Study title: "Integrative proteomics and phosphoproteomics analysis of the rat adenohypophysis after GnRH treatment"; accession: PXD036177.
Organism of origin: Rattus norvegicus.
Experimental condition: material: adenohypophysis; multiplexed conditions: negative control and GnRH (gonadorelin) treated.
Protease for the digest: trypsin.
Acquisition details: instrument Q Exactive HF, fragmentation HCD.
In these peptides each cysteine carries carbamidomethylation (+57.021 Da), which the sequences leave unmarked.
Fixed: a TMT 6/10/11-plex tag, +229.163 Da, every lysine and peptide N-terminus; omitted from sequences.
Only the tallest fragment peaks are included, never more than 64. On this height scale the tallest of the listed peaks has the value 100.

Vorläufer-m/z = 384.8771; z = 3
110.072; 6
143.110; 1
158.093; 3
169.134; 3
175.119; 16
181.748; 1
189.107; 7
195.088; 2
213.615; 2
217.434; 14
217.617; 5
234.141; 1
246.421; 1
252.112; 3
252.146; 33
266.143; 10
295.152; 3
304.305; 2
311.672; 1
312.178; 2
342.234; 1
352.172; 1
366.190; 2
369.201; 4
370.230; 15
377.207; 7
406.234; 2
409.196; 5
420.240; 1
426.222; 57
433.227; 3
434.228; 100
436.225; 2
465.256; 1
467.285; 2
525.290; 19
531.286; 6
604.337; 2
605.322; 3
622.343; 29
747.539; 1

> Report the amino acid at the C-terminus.
Arginine, written R.

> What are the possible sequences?
M(+15.99)GPPVGGHR
How sure: confident

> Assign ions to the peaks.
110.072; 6 imm H
143.110; 1 ?
158.093; 3 y1-NH3
169.134; 3 ?
175.119; 16 y1
181.748; 1 ?
189.107; 7 ?
195.088; 2 GH internal
213.615; 2 y4 2+
217.434; 14 ?
217.617; 5 ?
234.141; 1 ?
246.421; 1 ?
252.112; 3 GGH internal
252.146; 33 ?
266.143; 10 ?
295.152; 3 y2-NH3
304.305; 2 ?
311.672; 1 y6 2+
312.178; 2 y2
342.234; 1 ?
352.172; 1 y3-NH3
366.190; 2 ?
369.201; 4 y3
370.230; 15 b2-CH4SO
377.207; 7 b1
406.234; 2 a2
409.196; 5 y4-NH3
420.240; 1 ?
426.222; 57 y4
433.227; 3 ?
434.228; 100 b2
436.225; 2 ?
465.256; 1 ?
467.285; 2 b3-CH4SO
525.290; 19 y5
531.286; 6 b3
604.337; 2 ?
605.322; 3 y6-NH3
622.343; 29 y6
747.539; 1 ?

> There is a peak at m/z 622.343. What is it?
m/z 622.343 is labelled y6, which refers to the last 6 residues (PVGGHR), charge 1+.

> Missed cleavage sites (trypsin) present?
No missed cleavages.

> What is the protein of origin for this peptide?
Heterogeneous nuclear ribonucleoprotein L (Hnrnpl, F1LQ48), residues 379 to 387.

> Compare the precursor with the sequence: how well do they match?
The calculated value is m/z 384.8764, and the resulting error is +1.9 ppm.